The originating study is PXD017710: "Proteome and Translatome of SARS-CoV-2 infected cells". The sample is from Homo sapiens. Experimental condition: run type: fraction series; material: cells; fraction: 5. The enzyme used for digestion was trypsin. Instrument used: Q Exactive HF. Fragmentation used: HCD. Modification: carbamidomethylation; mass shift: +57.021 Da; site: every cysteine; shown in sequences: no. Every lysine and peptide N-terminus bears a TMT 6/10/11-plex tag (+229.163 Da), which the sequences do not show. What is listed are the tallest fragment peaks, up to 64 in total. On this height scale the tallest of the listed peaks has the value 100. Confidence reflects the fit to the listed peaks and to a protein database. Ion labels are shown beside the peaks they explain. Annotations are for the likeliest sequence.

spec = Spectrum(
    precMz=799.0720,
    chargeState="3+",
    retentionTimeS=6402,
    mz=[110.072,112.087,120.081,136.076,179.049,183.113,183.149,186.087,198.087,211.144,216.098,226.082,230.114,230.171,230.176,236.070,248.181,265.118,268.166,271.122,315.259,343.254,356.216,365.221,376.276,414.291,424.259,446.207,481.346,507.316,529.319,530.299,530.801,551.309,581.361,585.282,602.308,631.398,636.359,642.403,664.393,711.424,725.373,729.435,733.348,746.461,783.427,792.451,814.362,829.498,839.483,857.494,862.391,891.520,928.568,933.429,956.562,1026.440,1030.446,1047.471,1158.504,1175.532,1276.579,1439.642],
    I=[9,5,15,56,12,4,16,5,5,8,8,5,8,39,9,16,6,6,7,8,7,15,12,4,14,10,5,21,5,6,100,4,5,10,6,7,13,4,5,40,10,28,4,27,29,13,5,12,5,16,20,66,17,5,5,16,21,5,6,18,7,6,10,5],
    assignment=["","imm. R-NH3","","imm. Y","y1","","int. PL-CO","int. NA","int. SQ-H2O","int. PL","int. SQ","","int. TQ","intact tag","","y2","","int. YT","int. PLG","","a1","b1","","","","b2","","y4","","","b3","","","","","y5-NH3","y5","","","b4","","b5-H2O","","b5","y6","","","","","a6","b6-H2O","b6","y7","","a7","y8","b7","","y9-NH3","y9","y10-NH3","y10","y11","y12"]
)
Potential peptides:
#1 IADISQVYTQNAEMRPLGC (prob. 99%)
Modified residues: only the fixed ones
Molecular formula: C99[13C]4H168N27[15N]O33S2
Calculated mass: 2394.1875 Da
Mass error: +2.8 ppm
Share of listed intensity explained: 78%
Cleavages seen: 17 of 18
Protein's organism: Homo sapiens
Stretches of unproven order: P16-L17